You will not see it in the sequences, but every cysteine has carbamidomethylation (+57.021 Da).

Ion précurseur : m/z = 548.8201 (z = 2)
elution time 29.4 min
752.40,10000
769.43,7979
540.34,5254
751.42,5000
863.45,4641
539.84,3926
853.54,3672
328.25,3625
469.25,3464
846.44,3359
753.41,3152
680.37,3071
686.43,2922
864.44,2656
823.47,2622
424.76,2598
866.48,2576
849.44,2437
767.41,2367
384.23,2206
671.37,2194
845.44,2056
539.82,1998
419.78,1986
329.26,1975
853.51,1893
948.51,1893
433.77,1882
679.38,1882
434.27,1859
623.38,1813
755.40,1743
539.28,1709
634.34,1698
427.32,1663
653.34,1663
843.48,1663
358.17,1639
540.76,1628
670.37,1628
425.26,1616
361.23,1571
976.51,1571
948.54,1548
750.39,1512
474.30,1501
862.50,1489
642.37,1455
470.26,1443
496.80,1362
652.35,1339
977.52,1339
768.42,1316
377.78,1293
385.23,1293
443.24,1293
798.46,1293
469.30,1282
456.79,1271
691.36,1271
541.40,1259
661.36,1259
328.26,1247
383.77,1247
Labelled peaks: 328.25 [y3] | 427.32 [y4] | 540.34 [y5] | 853.54 [y8] | 358.17 [b3] | 670.37 [b6] | 769.43 [b7] | 866.48 [b8] | 539.28 [b5-H2O] | 652.35 [b6-H2O] | 653.34 [b6-NH3] | 751.42 [b7-H2O] | 752.40 [b7-NH3] | 849.44 [b8-NH3] | 948.51 [b9-NH3] | 539.84 [parent-H2O 2+] | 753.41 [b7-NH3 iso1]
Leading candidate: QDNAKLVPVL, 99%
Monoisotopic mass: 1095.6288 Da
Precursor mass error: -2.9 ppm
Intensity explained: 40%
Cleavages seen: 6 of 9
From protein: Transaldolase (TALDO1, P37837)
Residues: 265-274
Species: Homo sapiens

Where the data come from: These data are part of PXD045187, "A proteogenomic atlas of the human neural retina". Sample from Homo sapiens. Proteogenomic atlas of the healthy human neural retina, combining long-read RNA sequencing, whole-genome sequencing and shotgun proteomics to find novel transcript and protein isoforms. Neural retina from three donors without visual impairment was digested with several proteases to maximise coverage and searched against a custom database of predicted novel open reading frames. The sample: material: neural retina; clinical group: healthy (no visual impairment). Enzymatic digestion was performed using chymotrypsin. Spectrometer: timsTOF Pro 2. MS2 resolution: low (0.5 m/z tolerance).